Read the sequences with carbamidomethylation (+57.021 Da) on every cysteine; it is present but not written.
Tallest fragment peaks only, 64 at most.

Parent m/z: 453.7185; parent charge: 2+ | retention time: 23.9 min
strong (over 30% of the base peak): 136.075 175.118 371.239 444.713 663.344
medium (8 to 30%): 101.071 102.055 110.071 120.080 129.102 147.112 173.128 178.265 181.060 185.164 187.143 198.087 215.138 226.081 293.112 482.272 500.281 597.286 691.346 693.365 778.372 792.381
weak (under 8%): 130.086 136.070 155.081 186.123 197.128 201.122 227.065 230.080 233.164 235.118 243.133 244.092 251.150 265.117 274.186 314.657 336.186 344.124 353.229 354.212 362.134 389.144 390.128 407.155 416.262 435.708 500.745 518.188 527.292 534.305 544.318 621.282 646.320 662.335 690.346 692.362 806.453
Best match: QDYEPVR, probability 99%
Elemental formula: C39H59N11O14
Monoisotopic mass: 905.4243 Da
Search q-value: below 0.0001
Protein match: Calcium-transporting ATPase (ATP2B2, A0A2I3MEJ2)
Location: 582-588
Order not fixed by the main ion series: none
Fragment assignments: 101.071 is a1; 102.055 is imm E; 136.075 is imm Y; 175.118 is y1; 197.128 is internal-PV; 226.081 is b2-H2O; 227.065 is b2-NH3; 244.092 is b2; 265.117 is internal-YE-CO; 274.186 is y2; 293.112 is internal-YE; 353.229 is y3-H2O; 354.212 is y3-NH3; 371.239 is y3; 389.144 is b3-H2O; 390.128 is b3-NH3; 407.155 is b3; 444.713 is prec-H2O(2+); 482.272 is y4-H2O; 500.281 is y4; 518.188 is b4-H2O; 646.320 is y5-NH3; 663.344 is y5; 778.372 is y6

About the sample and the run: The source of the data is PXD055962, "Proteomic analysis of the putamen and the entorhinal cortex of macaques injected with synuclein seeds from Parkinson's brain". The sample: organism: Papio (baboon). The enzyme used for digestion was trypsin. These are HCD spectra acquired on Orbitrap Fusion Lumos.